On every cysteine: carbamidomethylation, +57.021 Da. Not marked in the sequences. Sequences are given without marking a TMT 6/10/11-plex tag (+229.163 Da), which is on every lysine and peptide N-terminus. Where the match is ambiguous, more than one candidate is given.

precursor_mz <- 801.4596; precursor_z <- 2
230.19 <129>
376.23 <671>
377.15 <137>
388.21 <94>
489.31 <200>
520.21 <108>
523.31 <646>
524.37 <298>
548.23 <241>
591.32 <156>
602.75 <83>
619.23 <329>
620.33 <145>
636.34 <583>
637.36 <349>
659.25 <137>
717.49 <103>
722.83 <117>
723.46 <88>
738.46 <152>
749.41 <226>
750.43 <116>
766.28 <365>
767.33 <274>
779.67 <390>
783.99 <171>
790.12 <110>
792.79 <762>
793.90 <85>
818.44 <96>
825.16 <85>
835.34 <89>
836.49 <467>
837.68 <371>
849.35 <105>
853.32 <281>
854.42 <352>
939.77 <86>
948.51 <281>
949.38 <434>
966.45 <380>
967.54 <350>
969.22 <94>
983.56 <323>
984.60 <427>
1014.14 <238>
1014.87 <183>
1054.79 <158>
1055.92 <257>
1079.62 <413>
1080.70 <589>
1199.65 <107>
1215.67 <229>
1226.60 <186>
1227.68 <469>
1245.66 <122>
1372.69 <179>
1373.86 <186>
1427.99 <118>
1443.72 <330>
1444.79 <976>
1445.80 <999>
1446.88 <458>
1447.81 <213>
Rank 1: GTCAFSILFK
Certainty: 0.99
Mods: only the fixed ones | Chemical formula: C69[13C]8H122N14[15N]2O18S | Precursor error: -0.4 ppm | Share of listed intensity explained: 41% | Bond coverage: 8 of 9 | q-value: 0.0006 | Species: Homo sapiens | Observed mass: 1600.905 Da | Order not shown by the fragments: G1-T2
Fragment ions:
| m/z | ion |
|---|---|
| 792.79 | precursor-H2O++ |
| 376.23 | y1 |
| 523.31 | y2 |
| 636.34 | y3 |
| 836.49 | y5 |
| 1079.62 | b8 |
| 966.45 | b7 |
| 766.28 | b5 |
| 619.23 | b4 |
| 983.56 | y6 |
| 524.37 | y2 isotope |
| 948.51 | b7-H2O |
| 853.32 | b6 |
| 548.23 | b3 |
| 749.41 | y4 |
| 1226.60 | b9 |
| 591.32 | a4 |
| 620.33 | b4 isotope |
| 377.15 | y1 isotope |
| 750.43 | y4 isotope |
| 520.21 | a3 |
| 818.44 | y5-H2O |
| 388.21 | b2 |
| 835.34 | b6-H2O |

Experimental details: Material from Homo sapiens was analysed. Cleaved with trypsin. The instrument in this experiment was Orbitrap Fusion; ions were fragmented by CID. Expect fragment mass errors of up to 0.5 m/z.